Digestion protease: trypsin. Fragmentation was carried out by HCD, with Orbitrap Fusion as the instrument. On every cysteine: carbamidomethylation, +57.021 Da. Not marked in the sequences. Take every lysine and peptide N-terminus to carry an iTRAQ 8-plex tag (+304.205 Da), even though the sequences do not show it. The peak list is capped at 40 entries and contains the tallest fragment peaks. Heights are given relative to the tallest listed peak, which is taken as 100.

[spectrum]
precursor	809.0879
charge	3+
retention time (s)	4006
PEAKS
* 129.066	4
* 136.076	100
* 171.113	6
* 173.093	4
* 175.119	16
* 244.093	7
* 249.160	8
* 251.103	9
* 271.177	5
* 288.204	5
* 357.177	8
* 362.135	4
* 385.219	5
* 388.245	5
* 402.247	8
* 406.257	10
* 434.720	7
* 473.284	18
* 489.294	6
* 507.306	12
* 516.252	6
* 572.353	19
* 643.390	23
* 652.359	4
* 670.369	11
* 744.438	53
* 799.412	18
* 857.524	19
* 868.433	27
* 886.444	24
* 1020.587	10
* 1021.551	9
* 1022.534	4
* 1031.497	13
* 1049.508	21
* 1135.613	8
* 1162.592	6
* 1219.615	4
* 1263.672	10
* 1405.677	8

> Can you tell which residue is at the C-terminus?
Arginine, written R.

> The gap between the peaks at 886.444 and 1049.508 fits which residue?
Gap: 163.064 | Match: tyrosine (Y) | Residue mass: 163.063

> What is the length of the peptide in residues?
The peptide has 19 residues.

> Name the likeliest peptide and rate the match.
TTYESYLGADYITAVANLR
Match confidence: 99%

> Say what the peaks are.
[(175.12, "y1"), (288.20, "y2"), (402.25, "y3"), (473.28, "y4"), (572.35, "y5"), (643.39, "y6"), (744.44, "y7"), (857.52, "y8"), (1020.59, "y9"), (1135.61, "y10"), (1263.67, "y12"), (406.26, "b1"), (507.31, "b2"), (670.37, "b3"), (799.41, "b4"), (886.44, "b5"), (1049.51, "b6"), (1162.59, "b7"), (1219.62, "b8"), (1405.68, "b10"), (271.18, "y2-NH3"), (385.22, "y3-NH3"), (489.29, "b2-H2O"), (652.36, "b3-H2O"), (868.43, "b5-H2O"), (1031.50, "b6-H2O"), (129.07, "int(GA)"), (171.11, "int(LG)"), (173.09, "int(TA)"), (244.09, "int(GAD)"), (251.10, "int(SY)"), (357.18, "int(LGAD)"), (136.08, "imm Y")]

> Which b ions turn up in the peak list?
b1, b2, b3, b4, b5, b6, b7, b8 and b10.

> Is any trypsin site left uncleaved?
There are none.

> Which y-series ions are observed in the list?
y1, y2, y3, y4, y5, y6, y7, y8, y9, y10 and y12.

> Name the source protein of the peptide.
Serotransferrin (TF, P09571), residues 653 to 671 (not unique: other genes encoding it, 23).